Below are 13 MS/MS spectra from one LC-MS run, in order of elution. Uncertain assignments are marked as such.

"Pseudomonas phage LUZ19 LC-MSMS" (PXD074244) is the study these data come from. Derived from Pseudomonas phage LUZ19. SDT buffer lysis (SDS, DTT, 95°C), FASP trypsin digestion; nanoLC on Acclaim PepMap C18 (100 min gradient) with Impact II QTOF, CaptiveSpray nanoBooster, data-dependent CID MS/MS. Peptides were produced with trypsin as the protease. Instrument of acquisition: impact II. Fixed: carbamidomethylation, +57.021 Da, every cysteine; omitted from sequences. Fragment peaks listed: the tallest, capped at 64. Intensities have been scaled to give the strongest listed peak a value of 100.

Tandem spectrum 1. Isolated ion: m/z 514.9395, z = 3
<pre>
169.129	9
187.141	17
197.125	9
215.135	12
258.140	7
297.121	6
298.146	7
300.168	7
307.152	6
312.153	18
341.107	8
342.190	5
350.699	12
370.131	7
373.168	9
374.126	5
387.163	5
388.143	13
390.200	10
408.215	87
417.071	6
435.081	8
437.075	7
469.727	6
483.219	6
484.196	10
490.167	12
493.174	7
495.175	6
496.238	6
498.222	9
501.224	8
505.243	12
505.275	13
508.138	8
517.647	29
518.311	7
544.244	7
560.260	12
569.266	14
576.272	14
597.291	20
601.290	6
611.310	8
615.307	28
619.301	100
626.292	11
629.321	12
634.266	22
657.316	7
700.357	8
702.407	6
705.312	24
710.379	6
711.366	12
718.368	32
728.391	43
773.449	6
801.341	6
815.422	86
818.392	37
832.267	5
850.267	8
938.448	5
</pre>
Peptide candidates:
1. VKNGDTLPVDGGGSVK: 0.90
Chemical formula: C65H111N19O24
Error: -5.4 ppm
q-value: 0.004
Source protein: Phage particle protein (gp47, A9J7E3)
Assignments:
312.153 int(PVD)
388.143 int(NGDT)
408.215 y9++
483.219 int(PVDGGG)
597.291 b6-H2O
601.290 y7-H2O
615.307 b6
619.301 y7
700.357 y8-H2O
710.379 b7-H2O
711.366 b7-NH3
718.368 y8
728.391 b7
815.422 y9

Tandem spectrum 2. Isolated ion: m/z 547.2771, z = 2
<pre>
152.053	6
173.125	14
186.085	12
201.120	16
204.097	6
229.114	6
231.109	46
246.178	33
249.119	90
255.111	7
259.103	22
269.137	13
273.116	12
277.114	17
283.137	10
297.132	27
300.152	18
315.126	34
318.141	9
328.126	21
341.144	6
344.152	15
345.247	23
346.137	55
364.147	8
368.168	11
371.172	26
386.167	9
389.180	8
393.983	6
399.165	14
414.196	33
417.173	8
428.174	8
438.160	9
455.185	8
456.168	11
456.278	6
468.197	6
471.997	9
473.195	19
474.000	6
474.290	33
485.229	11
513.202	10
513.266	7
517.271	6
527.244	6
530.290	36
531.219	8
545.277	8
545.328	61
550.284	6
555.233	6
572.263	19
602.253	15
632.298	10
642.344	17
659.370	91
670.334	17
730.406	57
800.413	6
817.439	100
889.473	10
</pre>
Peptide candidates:
1. EFSANAEVVK: 0.99
Chemical formula: C48H76N12O17
Error: -5.0 ppm
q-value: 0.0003
Source protein: Internal virion protein (gp36, A9J7C3)
Assignments:
186.085 int(AN)
246.178 y2
249.119 a2
273.116 int(SAN)
277.114 b2
300.152 int(AEV)
315.126 int(NAE)
345.247 y3
346.137 b3-H2O
364.147 b3
386.167 int(ANAE)
414.196 int(NAEV)
417.173 b4-H2O
456.278 y4-H2O
474.290 y4
531.219 b5-H2O
545.328 y5
602.253 b6-H2O
642.344 y6-NH3
659.370 y6
730.406 y7
800.413 y8-NH3
817.439 y8

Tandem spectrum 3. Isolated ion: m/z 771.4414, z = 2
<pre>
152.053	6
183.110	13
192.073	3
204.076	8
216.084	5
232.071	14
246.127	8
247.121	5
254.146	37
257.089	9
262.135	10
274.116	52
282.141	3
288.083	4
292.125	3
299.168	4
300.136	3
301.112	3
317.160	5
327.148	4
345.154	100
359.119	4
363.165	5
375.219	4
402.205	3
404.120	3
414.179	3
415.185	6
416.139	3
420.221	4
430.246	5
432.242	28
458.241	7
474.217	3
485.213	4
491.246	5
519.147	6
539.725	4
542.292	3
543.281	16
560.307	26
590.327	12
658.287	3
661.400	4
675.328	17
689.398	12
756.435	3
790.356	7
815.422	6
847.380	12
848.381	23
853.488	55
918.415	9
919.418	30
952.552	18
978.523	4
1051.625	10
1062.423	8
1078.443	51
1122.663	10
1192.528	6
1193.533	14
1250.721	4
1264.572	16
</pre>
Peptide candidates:
1. KYQAVVPGGGIVTPR: 0.90
Chemical formula: C70H116N20O19
Error: -2.8 ppm
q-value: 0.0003
Source protein: Tail tubular protein B (gp34, A9J7C0)
Assignments:
420.221 b3
590.327 b5
661.400 a6
689.398 b6
756.435 y8
853.488 y9
952.552 y10
1051.625 y11
1122.663 y12
1250.721 y13

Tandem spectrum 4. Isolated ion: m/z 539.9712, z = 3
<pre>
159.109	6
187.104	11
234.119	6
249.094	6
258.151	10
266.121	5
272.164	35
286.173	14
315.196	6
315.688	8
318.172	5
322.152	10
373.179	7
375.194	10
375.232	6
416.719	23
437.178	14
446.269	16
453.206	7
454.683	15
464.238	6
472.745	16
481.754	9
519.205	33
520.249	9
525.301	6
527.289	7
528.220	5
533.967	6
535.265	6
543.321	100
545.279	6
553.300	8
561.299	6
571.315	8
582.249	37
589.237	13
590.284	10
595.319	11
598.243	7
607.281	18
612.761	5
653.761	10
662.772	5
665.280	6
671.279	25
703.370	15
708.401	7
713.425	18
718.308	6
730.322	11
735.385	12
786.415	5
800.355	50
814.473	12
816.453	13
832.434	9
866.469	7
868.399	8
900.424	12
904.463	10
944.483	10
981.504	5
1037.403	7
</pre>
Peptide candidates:
1. QHKPAIETGLPALSR: 0.99
Chemical formula: C71H120N22O21
Error: -5.0 ppm
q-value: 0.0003
Source protein: Head-tail connector protein (gp30, A9J7B4)
Assignments:
249.094 b2-NH3
266.121 b2
272.164 y5++
375.232 y3
446.269 y4
472.745 b9-H2O++
481.754 b9++
533.967 p-H2O+++
543.321 y5
545.279 b5-NH3
713.425 y7
786.415 b7-H2O
814.473 y8
944.483 b9-H2O

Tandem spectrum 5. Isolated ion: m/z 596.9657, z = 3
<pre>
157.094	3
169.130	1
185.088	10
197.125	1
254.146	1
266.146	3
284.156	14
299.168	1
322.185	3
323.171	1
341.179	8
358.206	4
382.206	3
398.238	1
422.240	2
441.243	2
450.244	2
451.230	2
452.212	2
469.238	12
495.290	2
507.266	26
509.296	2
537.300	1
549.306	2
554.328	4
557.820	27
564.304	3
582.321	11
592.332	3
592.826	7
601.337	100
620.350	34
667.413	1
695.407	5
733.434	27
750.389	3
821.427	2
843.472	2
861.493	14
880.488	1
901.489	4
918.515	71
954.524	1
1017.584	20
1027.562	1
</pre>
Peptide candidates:
1. VDPDANAATIAGYLNQR: 0.60
Assignments:
284.156 a3
750.389 y6
821.427 y7

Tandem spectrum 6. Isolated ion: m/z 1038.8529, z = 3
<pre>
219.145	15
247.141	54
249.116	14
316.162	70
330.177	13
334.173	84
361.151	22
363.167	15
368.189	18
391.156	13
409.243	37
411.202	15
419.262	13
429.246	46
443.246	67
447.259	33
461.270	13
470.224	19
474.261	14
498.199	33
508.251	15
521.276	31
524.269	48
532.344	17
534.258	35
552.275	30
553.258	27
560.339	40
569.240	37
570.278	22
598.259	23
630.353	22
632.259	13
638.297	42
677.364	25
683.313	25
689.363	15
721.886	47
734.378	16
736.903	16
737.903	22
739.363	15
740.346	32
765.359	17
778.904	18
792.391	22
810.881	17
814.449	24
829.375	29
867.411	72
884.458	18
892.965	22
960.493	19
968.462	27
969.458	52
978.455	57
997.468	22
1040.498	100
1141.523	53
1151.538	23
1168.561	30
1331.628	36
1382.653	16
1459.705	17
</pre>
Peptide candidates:
1. VFSLLLEHDKLM(ox)NVEYQATGATNDYVK: 0.90
Chemical formula: C139H216N34O45S
Error: -0.3 ppm
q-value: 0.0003
Source protein: Major capsid protein (gp32, A9J7B7)
Assignments:
219.145 a2
247.141 b2
316.162 b3-H2O
334.173 b3
361.151 int(M(ox)NV)
363.167 int(YQA)
409.243 y3
419.262 a4
429.246 b4-H2O
447.259 b4
461.270 b8-H2O++
524.269 y4
532.344 a5
560.339 b5
721.886 b12++
739.363 y6
778.904 b13++
792.391 y7-H2O
867.411 y8
884.458 b15-NH3++
892.965 b15++
968.462 y9
1382.653 y24-NH3++

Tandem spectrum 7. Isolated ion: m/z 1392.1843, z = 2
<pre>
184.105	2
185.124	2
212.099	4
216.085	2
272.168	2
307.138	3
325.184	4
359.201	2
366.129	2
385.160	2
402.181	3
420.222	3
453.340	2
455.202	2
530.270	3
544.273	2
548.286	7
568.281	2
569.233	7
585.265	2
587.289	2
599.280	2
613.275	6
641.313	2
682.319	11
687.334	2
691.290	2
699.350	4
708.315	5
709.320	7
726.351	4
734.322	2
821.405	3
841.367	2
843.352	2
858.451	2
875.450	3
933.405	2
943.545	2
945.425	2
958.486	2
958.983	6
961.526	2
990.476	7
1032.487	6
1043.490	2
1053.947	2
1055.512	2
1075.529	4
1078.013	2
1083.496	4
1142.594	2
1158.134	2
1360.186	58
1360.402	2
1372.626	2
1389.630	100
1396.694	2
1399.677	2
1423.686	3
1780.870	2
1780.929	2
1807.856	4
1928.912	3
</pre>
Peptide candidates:
1. VVETFIDRDLGDAVYSEGLTPM(ox)SPR: 0.90
Chemical formula: C121H191N31O42S
Error: +2.0 ppm
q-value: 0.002
Source protein: Major capsid protein (gp32, A9J7B7)
Assignments:
272.168 y2
359.201 y3
990.476 y18++
1075.529 b9
1423.686 y13
1780.870 b16

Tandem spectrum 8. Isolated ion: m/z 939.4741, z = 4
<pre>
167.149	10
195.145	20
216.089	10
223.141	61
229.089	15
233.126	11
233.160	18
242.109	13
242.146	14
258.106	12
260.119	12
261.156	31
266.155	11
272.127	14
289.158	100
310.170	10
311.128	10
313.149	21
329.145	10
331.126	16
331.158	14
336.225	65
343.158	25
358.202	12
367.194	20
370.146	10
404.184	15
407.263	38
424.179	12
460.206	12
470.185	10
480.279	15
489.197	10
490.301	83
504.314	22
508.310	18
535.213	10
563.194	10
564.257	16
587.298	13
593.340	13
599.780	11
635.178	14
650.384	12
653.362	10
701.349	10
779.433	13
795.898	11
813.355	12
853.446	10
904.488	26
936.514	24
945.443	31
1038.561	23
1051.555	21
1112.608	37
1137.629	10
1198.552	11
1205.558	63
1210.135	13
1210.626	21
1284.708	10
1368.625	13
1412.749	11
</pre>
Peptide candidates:
1. GTTAEQLFGTNDTETIGTVLAEQHKPHVEGLLGYK: 0.90
Chemical formula: C165H260N44O56
Error: -4.7 ppm
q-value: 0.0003
Source protein: Internal virion protein (gp36, A9J7C3)
Assignments:
242.109 b3-H2O
260.119 b3
310.170 y2
313.149 b4-H2O
331.158 b4
367.194 y3
460.206 b5
480.279 y4
650.384 y6
701.349 b7
779.433 y7
853.446 y15++
1038.561 y19++
1112.608 y10
1210.135 y22++
1210.626 y22++ iso1

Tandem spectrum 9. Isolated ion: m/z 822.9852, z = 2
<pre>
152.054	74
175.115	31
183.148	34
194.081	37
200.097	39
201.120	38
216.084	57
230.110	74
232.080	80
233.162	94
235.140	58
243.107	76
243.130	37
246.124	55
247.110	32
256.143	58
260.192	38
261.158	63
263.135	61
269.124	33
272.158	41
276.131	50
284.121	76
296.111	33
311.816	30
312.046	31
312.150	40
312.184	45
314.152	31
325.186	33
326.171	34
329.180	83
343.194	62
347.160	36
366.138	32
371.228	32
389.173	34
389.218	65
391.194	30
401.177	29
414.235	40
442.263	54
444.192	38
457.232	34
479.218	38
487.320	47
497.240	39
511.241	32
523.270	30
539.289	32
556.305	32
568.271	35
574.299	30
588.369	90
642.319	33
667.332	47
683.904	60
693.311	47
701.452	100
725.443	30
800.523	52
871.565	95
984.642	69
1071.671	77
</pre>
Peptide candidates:
1. LFQNASLAVLTQVIK: 0.99
Chemical formula: C76H129N19O21
Error: -3.2 ppm
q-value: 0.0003
Source protein: Head-tail connector protein (gp30, A9J7B4)
Assignments:
233.162 a2
260.192 y2
261.158 b2
272.158 int(ASL)
325.186 int(LTQ-H2O)
329.180 int(TQV)
343.194 int(LTQ)
371.228 int(SLAV)
389.218 b3
401.177 int(QNAS)
442.263 int(VLTQ)
487.320 y4
574.299 b5
588.369 y5
683.904 y13-H2O++
701.452 y6
800.523 y7
871.565 y8
984.642 y9
1071.671 y10

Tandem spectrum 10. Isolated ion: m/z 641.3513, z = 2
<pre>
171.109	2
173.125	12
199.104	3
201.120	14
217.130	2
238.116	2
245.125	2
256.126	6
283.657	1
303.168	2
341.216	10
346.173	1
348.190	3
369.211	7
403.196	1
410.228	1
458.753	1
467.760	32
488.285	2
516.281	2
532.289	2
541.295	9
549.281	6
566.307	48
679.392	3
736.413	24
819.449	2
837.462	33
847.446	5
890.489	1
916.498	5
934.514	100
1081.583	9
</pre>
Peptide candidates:
1. SLFPTGIPFFR: 0.99
Chemical formula: C64H92N14O14
Error: -2.9 ppm
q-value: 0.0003
Source protein: Head-tail connector protein (gp30, A9J7B4)
Assignments:
346.173 int(FPT)
348.190 b3
369.211 int(PTGI)
403.196 int(FPTG)
410.228 y7-H2O++
458.753 y8-H2O++
467.760 y8++
532.289 y9-H2O++
541.295 y9++
549.281 y4-NH3
566.307 y4
679.392 y5
736.413 y6
819.449 y7-H2O
837.462 y7
916.498 y8-H2O
934.514 y8
1081.583 y9

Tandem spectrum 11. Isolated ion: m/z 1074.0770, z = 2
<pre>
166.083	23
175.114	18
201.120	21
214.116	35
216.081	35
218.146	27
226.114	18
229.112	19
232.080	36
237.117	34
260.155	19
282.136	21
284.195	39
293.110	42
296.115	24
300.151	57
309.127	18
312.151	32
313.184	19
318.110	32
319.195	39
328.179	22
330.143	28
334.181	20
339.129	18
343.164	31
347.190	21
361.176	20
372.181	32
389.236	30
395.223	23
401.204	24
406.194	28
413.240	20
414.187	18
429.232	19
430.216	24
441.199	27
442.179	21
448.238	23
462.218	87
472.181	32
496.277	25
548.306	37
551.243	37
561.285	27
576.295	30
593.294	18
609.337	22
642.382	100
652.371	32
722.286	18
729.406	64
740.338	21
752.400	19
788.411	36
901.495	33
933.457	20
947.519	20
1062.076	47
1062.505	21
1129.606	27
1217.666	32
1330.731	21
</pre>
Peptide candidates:
1. LGLYELESLEVLNLVDEAK: 0.99
Chemical formula: C97H159N21O33
Error: -0.7 ppm
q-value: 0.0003
Source protein: Head-tail connector protein (gp30, A9J7B4)
Assignments:
201.120 y2-NH3
218.146 y2
284.195 b3
347.190 y3
462.218 y4
548.306 a5
561.285 y5
576.295 b5
788.411 y7
901.495 y8
1129.606 y10

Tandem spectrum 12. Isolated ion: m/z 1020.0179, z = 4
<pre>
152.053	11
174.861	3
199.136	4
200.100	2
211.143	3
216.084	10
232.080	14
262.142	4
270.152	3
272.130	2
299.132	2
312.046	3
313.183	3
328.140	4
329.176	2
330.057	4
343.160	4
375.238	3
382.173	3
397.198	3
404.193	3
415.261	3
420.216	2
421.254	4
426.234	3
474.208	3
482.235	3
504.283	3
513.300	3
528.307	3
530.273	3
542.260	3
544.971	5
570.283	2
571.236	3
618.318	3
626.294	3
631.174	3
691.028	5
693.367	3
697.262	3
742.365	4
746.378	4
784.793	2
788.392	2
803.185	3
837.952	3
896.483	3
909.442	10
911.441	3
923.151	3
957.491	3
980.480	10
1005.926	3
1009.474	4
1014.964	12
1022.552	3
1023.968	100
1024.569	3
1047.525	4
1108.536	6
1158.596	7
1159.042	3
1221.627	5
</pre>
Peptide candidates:
1. VIAHQAALAVYTHEIGPDETAQVIAQELQAYQNELSR: 0.90
Chemical formula: C179H282N50O59
Error: -4.4 ppm
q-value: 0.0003
Source protein: Tail tubular protein A (gp33, A9J7B9)
Assignments:
375.238 y3
421.254 b4
482.235 y8-NH3++
504.283 y4
618.318 y5
746.378 y6
837.952 b16++
909.442 y7
980.480 y8
1108.536 y9
1158.596 b22++
1221.627 y10

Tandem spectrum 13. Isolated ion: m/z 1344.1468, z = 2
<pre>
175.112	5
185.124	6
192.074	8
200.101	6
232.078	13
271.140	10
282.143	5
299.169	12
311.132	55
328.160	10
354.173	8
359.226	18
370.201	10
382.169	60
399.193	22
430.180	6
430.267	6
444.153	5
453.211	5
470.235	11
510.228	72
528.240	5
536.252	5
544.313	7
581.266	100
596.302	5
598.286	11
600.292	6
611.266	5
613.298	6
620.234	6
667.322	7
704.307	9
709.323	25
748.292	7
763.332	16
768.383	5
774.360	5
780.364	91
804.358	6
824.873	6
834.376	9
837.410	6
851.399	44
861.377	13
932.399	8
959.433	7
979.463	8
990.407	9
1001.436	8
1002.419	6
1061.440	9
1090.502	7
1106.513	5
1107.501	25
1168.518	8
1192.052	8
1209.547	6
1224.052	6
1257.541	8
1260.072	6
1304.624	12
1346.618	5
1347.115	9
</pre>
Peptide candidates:
1. QQAAQAQAAQETLLEGASDMTNALAGV: 0.90
Chemical formula: C110H183N33O43S
Error: -2.9 ppm
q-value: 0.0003
Source protein: Head-tail connector protein (gp30, A9J7B4)
Assignments:
200.101 int(QA)
271.140 int(QAA)
299.169 int(NAL)
311.132 b3-NH3
328.160 b3
359.226 y4
382.169 b4-NH3
399.193 b4
430.267 y5
510.228 b5-NH3
544.313 y6
581.266 b6-NH3
598.286 b6
709.323 b7-NH3
780.364 b8-NH3
851.399 b9-NH3
979.463 b10-NH3
1106.513 y12
1107.501 b11-H2O
1209.547 b12-NH3